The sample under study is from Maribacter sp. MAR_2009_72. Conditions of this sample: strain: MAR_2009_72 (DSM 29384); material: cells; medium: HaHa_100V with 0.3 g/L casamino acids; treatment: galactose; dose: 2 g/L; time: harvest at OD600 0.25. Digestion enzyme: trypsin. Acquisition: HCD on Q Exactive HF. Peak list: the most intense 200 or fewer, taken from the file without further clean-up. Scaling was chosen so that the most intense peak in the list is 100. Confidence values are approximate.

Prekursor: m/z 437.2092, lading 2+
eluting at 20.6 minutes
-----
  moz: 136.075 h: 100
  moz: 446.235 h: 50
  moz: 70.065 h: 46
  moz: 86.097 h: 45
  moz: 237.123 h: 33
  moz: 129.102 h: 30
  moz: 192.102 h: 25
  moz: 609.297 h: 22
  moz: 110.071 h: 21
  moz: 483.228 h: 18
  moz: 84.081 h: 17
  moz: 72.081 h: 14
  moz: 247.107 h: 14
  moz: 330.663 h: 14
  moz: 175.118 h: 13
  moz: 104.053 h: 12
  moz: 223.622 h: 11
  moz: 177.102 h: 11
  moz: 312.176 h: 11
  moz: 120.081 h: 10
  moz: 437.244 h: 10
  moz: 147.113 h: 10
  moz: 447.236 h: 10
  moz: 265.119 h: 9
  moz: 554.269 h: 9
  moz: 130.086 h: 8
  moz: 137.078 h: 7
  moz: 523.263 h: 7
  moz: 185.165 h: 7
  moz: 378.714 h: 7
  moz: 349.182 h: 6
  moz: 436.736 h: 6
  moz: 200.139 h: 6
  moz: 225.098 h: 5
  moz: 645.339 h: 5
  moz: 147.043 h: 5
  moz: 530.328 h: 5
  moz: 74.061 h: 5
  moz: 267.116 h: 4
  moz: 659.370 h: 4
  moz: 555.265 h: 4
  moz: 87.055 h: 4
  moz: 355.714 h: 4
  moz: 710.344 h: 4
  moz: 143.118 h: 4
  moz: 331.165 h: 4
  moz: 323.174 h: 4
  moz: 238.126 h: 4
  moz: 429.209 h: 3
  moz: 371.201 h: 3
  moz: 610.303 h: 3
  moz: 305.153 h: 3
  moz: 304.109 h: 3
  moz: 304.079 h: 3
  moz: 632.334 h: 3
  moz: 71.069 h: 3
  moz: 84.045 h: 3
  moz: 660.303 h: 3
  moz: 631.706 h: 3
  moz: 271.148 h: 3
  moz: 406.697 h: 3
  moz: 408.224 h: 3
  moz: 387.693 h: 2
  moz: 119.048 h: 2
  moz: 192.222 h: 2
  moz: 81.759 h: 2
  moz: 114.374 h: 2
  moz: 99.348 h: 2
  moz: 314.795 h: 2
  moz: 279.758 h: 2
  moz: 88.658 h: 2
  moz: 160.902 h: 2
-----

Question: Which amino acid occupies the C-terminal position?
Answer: Arginine, R.

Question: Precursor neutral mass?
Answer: It is 872.404 Da, since (m/z − 1.00728) × 2 gives that value.

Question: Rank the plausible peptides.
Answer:
#1 YTYPSSR	almost certain

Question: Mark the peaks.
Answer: 175.118 (y(1)); 349.182 (y(3)); 446.235 (y(4)); 223.622 (y(4)++); 609.297 (y(5)); 305.153 (y(5)++); 710.344 (y(6)); 265.119 (b(2)); 429.209 (y(4)-NH3); 247.107 (b(2)-H2O); 237.123 (a(2)); 70.065 (P immonium); 74.061 (T immonium); 136.075 (Y immonium); 71.069 (P immonium isotope); 137.078 (Y immonium isotope); 238.126 (a(2) isotope); 447.236 (y(4) isotope); 610.303 (y(5) isotope)

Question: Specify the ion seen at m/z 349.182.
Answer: The peak at m/z 349.182 is y(3): the last 3 residues (SSR), charge 1+.

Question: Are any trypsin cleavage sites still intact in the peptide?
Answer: No missed cleavages.